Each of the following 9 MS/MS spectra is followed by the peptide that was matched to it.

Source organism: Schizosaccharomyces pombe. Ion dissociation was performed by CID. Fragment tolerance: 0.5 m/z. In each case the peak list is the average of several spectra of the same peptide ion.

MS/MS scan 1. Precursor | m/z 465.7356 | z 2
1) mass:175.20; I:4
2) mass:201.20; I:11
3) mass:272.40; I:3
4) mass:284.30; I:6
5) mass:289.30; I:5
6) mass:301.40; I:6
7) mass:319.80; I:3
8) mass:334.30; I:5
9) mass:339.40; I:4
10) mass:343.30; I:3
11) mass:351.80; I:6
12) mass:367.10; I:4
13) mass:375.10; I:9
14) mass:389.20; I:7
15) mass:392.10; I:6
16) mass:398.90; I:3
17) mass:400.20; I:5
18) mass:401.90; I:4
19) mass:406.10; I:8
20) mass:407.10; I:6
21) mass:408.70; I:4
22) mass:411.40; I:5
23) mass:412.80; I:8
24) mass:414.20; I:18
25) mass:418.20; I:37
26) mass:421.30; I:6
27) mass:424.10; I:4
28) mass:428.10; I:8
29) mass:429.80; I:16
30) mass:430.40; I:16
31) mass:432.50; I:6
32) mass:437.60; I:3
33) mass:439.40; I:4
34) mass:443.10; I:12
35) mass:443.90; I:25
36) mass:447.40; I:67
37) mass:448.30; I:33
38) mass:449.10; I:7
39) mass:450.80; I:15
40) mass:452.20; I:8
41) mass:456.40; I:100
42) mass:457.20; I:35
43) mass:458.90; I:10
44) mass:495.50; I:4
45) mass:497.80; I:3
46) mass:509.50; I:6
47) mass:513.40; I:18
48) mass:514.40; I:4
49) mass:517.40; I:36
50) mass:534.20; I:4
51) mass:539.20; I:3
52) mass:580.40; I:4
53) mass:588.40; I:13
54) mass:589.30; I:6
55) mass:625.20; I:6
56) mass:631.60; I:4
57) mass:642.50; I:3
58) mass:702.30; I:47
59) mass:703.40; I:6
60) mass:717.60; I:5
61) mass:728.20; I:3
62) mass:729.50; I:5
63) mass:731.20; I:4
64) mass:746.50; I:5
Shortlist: {"DLNAVENR": 0.99}
PTMs: none
Calculated mass: 929.4567 Da
Bond coverage: 6 of 7
Order not shown by the fragments: D1-L2
Peak assignments: {"175.20": "y1", "201.20": "a2", "289.30": "y2", "343.30": "b3", "400.20": "y3-H2O", "414.20": "b4", "418.20": "y3", "456.40": "precursor-H2O^2", "513.40": "b5", "514.40": "b5 iso1", "517.40": "y4", "588.40": "y5", "589.30": "y5 iso1", "702.30": "y6", "703.40": "y6 iso1"}

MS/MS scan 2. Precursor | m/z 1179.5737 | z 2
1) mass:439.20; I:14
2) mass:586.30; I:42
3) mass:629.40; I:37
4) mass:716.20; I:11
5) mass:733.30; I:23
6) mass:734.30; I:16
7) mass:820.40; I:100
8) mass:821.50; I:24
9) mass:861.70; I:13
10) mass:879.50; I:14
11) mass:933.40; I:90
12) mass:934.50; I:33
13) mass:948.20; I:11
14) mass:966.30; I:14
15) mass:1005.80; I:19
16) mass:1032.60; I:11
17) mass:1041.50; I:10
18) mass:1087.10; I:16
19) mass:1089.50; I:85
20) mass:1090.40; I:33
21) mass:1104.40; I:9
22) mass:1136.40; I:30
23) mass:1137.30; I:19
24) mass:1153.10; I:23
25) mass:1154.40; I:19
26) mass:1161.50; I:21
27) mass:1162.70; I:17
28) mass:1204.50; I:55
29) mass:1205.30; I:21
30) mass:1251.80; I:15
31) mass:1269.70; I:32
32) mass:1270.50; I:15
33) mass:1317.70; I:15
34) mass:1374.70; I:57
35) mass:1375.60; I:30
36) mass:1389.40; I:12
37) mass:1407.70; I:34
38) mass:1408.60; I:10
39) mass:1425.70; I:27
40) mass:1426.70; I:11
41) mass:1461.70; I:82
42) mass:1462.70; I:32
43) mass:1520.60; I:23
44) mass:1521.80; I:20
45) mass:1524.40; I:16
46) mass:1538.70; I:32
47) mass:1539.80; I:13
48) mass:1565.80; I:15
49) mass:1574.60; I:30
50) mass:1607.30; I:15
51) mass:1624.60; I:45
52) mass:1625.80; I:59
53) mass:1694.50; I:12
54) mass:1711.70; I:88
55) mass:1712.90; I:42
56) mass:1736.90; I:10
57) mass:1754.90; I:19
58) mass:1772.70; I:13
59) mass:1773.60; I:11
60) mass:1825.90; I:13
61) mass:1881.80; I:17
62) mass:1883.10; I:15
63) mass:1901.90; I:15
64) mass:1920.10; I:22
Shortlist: {"GGAYGAGLSYSGIDGVLSFFTYR": 0.99}
PTMs: none
Calculated mass: 2357.1328 Da
Bond coverage: 16 of 22
Order not shown by the fragments: G1-A3, G5-A6, G7-L8, T21-R23
Peak assignments: {"439.20": "y3", "586.30": "y4", "716.20": "b9-H2O", "733.30": "y5", "734.30": "b9", "820.40": "y6", "821.50": "y6 iso1", "879.50": "b10-H2O", "933.40": "y7", "934.50": "y7 iso1", "966.30": "b11-H2O", "1005.80": "y19^2", "1032.60": "y8", "1041.50": "b12", "1087.10": "y20^2", "1089.50": "y9", "1090.40": "y9 iso1", "1136.40": "b13-H2O", "1137.30": "b13-H2O iso1", "1154.40": "b13", "1204.50": "y10", "1205.30": "y10 iso1", "1317.70": "y11", "1374.70": "y12", "1375.60": "y12 iso1", "1407.70": "b16-H2O", "1408.60": "b16-H2O iso1", "1425.70": "b16", "1426.70": "b16 iso1", "1461.70": "y13", "1462.70": "y13 iso1", "1520.60": "b17-H2O", "1538.70": "b17", "1539.80": "b17 iso1", "1624.60": "y14", "1625.80": "b18", "1711.70": "y15", "1772.70": "b19", "1773.60": "b19 iso1", "1881.80": "y17", "1901.90": "b20-H2O"}

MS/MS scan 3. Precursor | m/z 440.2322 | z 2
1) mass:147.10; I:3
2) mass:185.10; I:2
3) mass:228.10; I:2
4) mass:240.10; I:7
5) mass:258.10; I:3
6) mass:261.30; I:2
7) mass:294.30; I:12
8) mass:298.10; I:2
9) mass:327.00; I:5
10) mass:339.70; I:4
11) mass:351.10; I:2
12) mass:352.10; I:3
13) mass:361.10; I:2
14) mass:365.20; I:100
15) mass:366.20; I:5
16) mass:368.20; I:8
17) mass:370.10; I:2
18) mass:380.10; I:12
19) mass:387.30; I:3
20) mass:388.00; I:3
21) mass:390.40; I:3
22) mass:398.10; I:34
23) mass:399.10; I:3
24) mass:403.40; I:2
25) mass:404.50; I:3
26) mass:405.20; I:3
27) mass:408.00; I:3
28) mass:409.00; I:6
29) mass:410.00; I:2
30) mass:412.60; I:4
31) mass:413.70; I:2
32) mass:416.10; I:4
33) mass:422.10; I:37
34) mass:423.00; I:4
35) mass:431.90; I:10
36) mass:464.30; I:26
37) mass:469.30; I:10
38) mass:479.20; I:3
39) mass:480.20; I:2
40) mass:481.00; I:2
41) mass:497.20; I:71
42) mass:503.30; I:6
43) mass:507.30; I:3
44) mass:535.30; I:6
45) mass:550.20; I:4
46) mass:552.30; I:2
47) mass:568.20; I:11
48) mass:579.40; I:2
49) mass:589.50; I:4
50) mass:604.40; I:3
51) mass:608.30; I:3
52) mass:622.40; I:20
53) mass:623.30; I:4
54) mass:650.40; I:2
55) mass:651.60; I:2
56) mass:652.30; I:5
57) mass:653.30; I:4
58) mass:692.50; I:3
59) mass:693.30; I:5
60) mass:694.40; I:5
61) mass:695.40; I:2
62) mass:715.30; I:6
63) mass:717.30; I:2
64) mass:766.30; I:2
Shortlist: {"EQSAVAFK": 0.99}
PTMs: none
Calculated mass: 878.4498 Da
Bond coverage: 6 of 7
Order not shown by the fragments: E1-Q2
Peak assignments: {"147.10": "y1", "240.10": "b2-H2O", "258.10": "b2", "294.30": "y2", "365.20": "y3", "366.20": "y3 iso1", "398.10": "b4-H2O", "416.10": "b4", "464.30": "y4", "497.20": "b5-H2O", "535.30": "y5", "568.20": "b6-H2O", "604.40": "y6-H2O", "622.40": "y6", "623.30": "y6 iso1", "715.30": "b7-H2O"}

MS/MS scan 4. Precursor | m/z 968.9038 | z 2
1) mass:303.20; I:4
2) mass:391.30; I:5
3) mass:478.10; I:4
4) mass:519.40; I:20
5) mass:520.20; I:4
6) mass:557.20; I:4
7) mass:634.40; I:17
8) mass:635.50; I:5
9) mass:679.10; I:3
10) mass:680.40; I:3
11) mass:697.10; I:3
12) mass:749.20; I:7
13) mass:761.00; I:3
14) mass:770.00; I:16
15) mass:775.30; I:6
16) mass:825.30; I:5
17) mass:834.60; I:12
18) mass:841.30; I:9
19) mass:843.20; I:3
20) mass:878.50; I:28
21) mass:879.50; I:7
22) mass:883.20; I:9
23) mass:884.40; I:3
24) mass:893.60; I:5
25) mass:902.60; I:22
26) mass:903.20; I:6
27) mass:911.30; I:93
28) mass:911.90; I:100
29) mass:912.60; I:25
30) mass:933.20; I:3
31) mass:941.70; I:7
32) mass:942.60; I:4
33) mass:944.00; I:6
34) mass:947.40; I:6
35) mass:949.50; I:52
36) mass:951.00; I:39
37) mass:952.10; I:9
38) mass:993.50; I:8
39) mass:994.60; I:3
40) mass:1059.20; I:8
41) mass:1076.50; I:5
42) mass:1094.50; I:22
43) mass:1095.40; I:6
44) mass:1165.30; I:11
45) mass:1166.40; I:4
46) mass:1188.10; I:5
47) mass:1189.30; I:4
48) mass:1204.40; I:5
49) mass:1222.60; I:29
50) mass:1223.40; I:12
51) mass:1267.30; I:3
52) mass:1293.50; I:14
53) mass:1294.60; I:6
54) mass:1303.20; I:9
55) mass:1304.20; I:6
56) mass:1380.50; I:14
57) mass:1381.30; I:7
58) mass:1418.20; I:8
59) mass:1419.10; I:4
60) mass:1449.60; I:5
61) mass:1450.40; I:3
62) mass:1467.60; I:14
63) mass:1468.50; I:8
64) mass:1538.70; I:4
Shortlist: {"DGPEASSAGATDEDDSERK": 0.99}
PTMs: none
Calculated mass: 1935.7930 Da
Bond coverage: 16 of 18
Order not shown by the fragments: S16-E17, R18-K19
Peak assignments: {"303.20": "y2", "519.40": "y4", "557.20": "b6", "634.40": "y5", "635.50": "y5 iso1", "697.10": "b8-H2O", "749.20": "y6", "770.00": "y15^2", "825.30": "b10-H2O", "834.60": "y16^2", "843.20": "b10", "878.50": "y7", "879.50": "y7 iso1", "883.20": "y17^2", "902.60": "y18-H2O^2", "911.30": "y18^2", "993.50": "y8", "994.60": "y8 iso1", "1059.20": "b12", "1076.50": "y9-H2O", "1094.50": "y9", "1095.40": "y9 iso1", "1165.30": "y10", "1166.40": "y10 iso1", "1204.40": "y11-H2O", "1222.60": "y11", "1223.40": "y11 iso1", "1293.50": "y12", "1294.60": "y12 iso1", "1380.50": "y13", "1381.30": "y13 iso1", "1449.60": "y14-H2O", "1450.40": "y14-H2O iso1", "1467.60": "y14", "1468.50": "y14 iso1", "1538.70": "y15"}

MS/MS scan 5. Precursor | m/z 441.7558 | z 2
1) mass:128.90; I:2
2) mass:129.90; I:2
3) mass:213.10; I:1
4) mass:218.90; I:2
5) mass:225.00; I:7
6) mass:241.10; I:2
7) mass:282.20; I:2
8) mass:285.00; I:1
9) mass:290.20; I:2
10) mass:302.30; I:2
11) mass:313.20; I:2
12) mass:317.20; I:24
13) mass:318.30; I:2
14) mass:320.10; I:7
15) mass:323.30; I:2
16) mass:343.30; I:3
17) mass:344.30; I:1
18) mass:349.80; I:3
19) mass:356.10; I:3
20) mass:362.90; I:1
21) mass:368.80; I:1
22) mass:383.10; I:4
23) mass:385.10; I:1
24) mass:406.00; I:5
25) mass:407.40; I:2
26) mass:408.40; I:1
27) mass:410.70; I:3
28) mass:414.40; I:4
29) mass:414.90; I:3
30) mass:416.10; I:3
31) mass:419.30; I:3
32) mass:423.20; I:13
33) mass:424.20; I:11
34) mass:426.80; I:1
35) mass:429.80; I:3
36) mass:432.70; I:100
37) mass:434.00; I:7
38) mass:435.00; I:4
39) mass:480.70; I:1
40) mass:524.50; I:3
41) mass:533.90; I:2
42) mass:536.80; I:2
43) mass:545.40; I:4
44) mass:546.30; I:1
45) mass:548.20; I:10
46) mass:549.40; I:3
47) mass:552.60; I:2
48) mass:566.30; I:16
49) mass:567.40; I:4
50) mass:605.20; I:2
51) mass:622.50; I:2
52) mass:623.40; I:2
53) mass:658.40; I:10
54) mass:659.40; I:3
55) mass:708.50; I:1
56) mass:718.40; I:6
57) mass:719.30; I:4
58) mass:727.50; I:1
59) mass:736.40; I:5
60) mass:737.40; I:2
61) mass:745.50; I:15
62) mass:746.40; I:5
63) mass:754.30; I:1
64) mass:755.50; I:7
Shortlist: {"HSILDGLK": 0.99}
PTMs: none
Calculated mass: 881.4971 Da
Bond coverage: 5 of 7
Order not shown by the fragments: L4-D5, G6-L7
Peak assignments: {"317.20": "y3", "320.10": "b3-H2O", "423.20": "a4", "432.70": "precursor-H2O^2", "545.40": "y5", "546.30": "y5 iso1", "548.20": "b5-H2O", "566.30": "b5", "567.40": "b5 iso1", "658.40": "y6", "659.40": "y6 iso1", "718.40": "b7-H2O", "736.40": "b7", "737.40": "b7 iso1", "745.50": "y7", "746.40": "y7 iso1"}

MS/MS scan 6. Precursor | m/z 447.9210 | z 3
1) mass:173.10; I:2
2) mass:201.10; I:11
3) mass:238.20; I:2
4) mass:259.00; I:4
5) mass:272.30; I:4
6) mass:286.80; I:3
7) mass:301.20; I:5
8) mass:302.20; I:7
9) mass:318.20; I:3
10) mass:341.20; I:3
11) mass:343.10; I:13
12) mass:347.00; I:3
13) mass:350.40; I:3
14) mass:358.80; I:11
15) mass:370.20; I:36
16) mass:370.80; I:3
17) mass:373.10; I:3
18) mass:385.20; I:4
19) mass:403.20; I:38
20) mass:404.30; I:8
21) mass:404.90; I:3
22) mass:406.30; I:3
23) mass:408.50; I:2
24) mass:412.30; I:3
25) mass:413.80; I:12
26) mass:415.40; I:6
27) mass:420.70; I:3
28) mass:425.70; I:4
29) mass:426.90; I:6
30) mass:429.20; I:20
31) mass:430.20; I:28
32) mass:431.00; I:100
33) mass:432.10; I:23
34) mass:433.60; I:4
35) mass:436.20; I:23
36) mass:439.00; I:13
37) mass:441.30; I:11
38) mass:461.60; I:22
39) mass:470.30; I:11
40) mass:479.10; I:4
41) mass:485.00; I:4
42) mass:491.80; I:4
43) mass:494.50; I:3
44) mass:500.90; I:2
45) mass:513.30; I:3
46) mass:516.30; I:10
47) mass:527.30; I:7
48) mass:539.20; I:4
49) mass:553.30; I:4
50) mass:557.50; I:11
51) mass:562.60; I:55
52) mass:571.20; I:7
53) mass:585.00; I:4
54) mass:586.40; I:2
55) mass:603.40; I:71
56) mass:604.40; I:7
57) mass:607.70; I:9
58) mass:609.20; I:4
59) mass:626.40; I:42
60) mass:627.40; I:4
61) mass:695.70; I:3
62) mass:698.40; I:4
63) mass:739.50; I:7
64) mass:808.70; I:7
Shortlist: {"AEAIQILSLNNR": 0.99}
PTMs: none
Calculated mass: 1340.7412 Da
Bond coverage: 6 of 11
Order not shown by the fragments: A1-E2, A3-Q5, N10-R12
Peak assignments: {"173.10": "a2", "201.10": "b2", "358.80": "y6^2", "370.20": "b7^2", "403.20": "y3", "404.30": "y3 iso1", "413.80": "b8^2", "415.40": "y7^2", "470.30": "b9^2 or y8-H2O^2", "513.30": "b5", "516.30": "y4", "603.40": "y5", "604.40": "y5 iso1", "626.40": "b6", "627.40": "b6 iso1", "739.50": "b7"}

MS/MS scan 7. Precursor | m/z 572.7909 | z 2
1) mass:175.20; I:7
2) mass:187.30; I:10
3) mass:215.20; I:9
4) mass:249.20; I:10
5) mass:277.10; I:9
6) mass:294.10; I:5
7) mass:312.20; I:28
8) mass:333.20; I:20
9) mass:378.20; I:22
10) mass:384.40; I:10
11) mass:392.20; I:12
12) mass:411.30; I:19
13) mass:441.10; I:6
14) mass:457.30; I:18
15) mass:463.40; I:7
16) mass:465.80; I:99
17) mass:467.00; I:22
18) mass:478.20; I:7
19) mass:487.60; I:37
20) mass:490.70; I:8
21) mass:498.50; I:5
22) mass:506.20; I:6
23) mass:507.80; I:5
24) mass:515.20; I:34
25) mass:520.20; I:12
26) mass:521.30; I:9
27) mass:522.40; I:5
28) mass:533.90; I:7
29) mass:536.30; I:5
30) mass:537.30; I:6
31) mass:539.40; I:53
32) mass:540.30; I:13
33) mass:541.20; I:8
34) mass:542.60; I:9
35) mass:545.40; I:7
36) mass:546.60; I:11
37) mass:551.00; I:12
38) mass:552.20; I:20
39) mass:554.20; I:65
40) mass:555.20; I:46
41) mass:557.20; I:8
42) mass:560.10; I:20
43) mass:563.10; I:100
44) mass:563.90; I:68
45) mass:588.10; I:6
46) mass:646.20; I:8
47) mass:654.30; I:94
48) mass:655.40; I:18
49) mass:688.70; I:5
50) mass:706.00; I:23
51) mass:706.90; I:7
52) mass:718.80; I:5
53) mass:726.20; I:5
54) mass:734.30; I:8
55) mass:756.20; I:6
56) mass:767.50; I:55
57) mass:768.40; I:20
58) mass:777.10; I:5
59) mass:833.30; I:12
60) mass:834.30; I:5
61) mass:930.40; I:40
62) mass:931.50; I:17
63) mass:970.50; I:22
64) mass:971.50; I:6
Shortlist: {"DVYLDQVHR": 0.99}
PTMs: none
Calculated mass: 1143.5673 Da
Bond coverage: 8 of 8
Order not shown by the fragments: none
Peak assignments: {"175.20": "y1", "215.20": "b2", "294.10": "y2-H2O", "312.20": "y2", "378.20": "b3", "384.40": "y6^2", "411.30": "y3", "465.80": "y7^2", "515.20": "y8^2", "539.40": "y4", "540.30": "y4 iso1", "654.30": "y5", "655.40": "y5 iso1", "734.30": "b6", "767.50": "y6", "768.40": "y6 iso1", "833.30": "b7", "834.30": "b7 iso1", "930.40": "y7", "931.50": "y7 iso1", "970.50": "b8", "971.50": "b8 iso1"}

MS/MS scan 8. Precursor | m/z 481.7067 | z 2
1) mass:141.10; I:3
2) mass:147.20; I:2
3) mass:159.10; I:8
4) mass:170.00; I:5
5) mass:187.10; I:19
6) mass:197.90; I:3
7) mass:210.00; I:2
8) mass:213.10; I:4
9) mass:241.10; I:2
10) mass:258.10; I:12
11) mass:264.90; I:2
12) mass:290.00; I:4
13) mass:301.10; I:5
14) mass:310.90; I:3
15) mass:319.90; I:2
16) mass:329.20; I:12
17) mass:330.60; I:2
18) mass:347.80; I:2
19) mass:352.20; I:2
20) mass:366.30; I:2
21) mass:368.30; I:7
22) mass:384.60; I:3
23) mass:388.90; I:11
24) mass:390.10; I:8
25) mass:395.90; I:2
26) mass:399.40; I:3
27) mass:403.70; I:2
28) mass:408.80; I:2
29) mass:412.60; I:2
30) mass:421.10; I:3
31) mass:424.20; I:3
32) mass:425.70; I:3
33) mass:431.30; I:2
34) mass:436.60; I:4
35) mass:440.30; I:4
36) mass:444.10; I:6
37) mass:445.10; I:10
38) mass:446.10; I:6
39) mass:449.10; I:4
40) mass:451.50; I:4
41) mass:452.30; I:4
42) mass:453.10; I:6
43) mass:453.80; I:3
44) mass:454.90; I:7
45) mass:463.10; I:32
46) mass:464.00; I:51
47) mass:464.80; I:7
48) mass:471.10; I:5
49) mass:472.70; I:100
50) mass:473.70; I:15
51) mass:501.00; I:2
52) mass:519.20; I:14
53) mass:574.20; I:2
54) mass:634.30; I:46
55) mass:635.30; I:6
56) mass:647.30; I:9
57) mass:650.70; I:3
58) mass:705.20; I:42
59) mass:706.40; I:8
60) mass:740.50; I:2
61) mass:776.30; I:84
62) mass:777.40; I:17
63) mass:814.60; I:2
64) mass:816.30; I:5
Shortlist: {"GEAADENEK": 0.99}
PTMs: none
Calculated mass: 961.3989 Da
Bond coverage: 5 of 8
Order not shown by the fragments: G1-E2, E6-E8
Peak assignments: {"159.10": "a2", "187.10": "b2", "258.10": "b3", "329.20": "b4", "388.90": "y7^2", "444.10": "b5", "472.70": "precursor-H2O^2", "519.20": "y4", "634.30": "y5", "635.30": "y5 iso1", "705.20": "y6", "776.30": "y7", "777.40": "y7 iso1", "816.30": "b8"}

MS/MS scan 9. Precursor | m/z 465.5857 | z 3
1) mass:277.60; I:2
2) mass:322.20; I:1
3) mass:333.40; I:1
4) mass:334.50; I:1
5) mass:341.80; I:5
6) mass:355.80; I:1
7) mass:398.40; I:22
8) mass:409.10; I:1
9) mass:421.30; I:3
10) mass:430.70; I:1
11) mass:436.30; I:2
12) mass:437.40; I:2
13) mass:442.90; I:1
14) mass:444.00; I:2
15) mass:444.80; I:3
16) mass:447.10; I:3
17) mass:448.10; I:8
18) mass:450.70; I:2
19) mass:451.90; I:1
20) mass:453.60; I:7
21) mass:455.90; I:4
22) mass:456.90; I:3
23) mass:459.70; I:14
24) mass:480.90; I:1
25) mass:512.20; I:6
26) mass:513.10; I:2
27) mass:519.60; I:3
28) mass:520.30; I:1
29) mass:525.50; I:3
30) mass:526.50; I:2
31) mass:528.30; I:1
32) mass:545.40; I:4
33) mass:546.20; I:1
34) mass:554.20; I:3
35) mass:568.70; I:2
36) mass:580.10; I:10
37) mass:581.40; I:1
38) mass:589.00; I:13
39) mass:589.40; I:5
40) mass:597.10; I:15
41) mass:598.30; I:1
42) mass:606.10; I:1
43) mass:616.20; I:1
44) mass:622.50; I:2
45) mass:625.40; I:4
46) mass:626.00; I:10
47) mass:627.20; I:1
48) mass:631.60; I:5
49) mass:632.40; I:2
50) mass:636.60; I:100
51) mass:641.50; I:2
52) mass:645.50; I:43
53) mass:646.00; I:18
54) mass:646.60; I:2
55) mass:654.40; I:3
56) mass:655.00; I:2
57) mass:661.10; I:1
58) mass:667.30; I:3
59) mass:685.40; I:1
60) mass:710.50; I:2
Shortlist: {"ALHQFILHESLS": 0.99}
PTMs: none
Calculated mass: 1393.7354 Da
Bond coverage: 3 of 11
Order not shown by the fragments: A1-E9
Peak assignments: {"398.40": "y10-H2O^3", "459.70": "precursor-H2O^3", "545.40": "b9^2", "580.10": "b10-H2O^2 or b5-NH3", "589.00": "b10^2", "597.10": "y10-H2O^2 or b5", "636.60": "b11-H2O^2", "645.50": "b11^2"}